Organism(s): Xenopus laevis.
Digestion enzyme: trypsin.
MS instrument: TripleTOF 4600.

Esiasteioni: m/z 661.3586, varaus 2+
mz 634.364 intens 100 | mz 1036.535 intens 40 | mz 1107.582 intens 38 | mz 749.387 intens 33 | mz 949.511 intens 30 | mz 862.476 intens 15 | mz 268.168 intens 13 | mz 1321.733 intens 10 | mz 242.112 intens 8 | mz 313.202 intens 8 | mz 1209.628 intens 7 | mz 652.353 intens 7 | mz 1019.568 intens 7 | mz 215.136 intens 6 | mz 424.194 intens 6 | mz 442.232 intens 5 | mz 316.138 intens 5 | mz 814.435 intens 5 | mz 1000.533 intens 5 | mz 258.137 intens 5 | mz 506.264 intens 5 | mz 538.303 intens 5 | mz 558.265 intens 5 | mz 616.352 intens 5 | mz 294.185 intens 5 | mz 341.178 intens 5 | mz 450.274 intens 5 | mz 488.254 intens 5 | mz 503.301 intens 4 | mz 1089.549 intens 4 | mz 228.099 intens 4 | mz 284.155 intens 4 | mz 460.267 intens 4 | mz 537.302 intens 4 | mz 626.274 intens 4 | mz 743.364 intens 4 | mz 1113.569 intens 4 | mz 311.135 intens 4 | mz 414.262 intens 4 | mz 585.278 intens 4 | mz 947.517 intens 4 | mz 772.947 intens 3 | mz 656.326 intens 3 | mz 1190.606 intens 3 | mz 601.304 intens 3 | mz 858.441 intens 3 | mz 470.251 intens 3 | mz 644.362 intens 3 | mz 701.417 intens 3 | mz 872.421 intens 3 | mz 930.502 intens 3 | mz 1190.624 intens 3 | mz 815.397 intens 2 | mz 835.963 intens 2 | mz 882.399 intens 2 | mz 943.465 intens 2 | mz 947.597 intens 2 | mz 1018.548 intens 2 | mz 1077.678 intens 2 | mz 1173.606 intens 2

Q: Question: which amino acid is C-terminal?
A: That is lysine (K).

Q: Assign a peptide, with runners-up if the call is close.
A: LTASSLDPSGVFK
Match confidence: 99%

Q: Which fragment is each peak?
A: 215.136 (b2), 268.168 (b3-H2O), 294.185 (y2), 442.232 (b5-H2O), 450.274 (y4), 488.254 (internal PSGVF), 537.302 (y5), 616.352 (y6-H2O), 634.364 (y6), 652.353 (parent-H2O++), 749.387 (y7), 862.476 (y8), 872.421 (b9), 949.511 (y9), 1036.535 (y10), 1089.549 (y11-H2O), 1107.582 (y11), 1190.606 (y12-H2O)

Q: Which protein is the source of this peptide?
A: Neutral alpha-glucosidase AB (XELAEV_18022257mg, A0A974D4G3), residues 927 to 939; the same sequence is also encoded elsewhere (other genes: 2).

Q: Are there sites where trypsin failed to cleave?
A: No site was missed.

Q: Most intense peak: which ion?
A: Ion y6 is the peak at m/z 634.364: the last 6 residues (PSGVFK), charge 1+.